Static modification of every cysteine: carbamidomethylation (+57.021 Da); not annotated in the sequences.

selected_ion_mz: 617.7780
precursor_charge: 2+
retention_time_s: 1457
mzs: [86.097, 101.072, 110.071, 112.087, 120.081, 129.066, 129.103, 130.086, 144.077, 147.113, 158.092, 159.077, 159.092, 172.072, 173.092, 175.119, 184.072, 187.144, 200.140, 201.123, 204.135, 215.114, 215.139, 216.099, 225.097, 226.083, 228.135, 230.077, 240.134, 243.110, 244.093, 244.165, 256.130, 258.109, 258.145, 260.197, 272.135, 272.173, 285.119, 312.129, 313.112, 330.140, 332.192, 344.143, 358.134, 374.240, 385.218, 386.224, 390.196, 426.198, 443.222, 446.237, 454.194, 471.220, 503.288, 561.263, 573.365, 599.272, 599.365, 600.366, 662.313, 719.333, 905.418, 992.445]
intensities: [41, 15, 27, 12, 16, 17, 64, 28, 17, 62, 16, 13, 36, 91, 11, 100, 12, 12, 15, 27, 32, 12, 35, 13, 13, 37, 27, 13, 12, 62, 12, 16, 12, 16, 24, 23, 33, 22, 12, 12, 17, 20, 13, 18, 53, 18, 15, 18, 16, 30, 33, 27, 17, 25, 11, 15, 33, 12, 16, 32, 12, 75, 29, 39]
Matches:
  NGASWGTDNGQK [0.99]
Chemical formula: C50H75N17O20; Monoisotopic mass: 1233.5374 Da; Backbone bonds with an ion: 9 of 11; Neutral mass: 1233.541 Da; Order not fixed by the main ion series: N1-G2, G10-Q11
Identified fragments:
| m/z | ion |
|---|---|
| 101.072 | imm. Q |
| 129.103 | y1-H2O+ |
| 130.086 | y1-NH3+ |
| 144.077 | a2+ |
| 147.113 | y1+ |
| 159.092 | imm. W |
| 172.072 | b2+ |
| 215.114 | a3+ |
| 216.099 | int GAS |
| 225.097 | b3-H2O+ |
| 226.083 | b3-NH3+ |
| 243.110 | b3+ |
| 258.145 | y2-NH3+ |
| 312.129 | b4-H2O+ |
| 313.112 | b4-NH3+ |
| 330.140 | b4+ |
| 332.192 | y3+ |
| 446.237 | y4+ |
| 561.263 | y5+ |
| 662.313 | y6+ |
| 719.333 | y7+ |
| 905.418 | y8+ |
| 992.445 | y9+ |

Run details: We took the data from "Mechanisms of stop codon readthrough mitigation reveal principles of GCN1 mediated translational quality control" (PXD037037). The study covers Caenorhabditis elegans and Homo sapiens. Peptides were generated by digestion with trypsin. Instrument and fragmentation method: Q Exactive HF, HCD.